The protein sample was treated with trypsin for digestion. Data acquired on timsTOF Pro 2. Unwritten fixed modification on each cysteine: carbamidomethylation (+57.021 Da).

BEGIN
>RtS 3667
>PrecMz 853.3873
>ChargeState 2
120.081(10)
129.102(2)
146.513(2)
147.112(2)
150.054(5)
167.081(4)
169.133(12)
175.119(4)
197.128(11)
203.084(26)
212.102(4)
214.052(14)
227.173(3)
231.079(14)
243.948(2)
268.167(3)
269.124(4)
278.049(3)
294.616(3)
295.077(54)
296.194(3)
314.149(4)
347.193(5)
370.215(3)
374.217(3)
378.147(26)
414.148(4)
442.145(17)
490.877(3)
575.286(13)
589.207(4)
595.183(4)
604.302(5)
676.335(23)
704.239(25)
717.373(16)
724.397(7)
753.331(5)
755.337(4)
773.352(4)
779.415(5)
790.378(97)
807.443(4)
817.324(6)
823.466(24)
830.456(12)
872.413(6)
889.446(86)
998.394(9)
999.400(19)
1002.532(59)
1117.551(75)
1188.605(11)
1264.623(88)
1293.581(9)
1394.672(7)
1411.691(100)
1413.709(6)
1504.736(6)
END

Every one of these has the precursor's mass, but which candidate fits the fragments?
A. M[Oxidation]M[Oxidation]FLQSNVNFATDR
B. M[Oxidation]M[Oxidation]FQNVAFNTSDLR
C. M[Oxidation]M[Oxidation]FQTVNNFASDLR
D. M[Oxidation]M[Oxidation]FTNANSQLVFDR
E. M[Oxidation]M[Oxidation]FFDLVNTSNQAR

The answer is E.

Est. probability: 99%
Fragment assignments: 175.119: y1; 374.217: y3; 575.286: y5; 676.335: y6; 790.378: y7; 889.446: y8; 1002.532: y9; 1117.551: y10; 1264.623: y11; 1411.691: y12; 295.077: b2; 442.145: b3; 589.207: b4; 704.239: b5; 817.324: b6; 773.352: y7-NH3; 872.413: y8-NH3; 1394.672: y12-NH3; 231.079: b2-CH4SO; 378.147: b3-CH4SO; 414.148: a3; 120.081: immonium F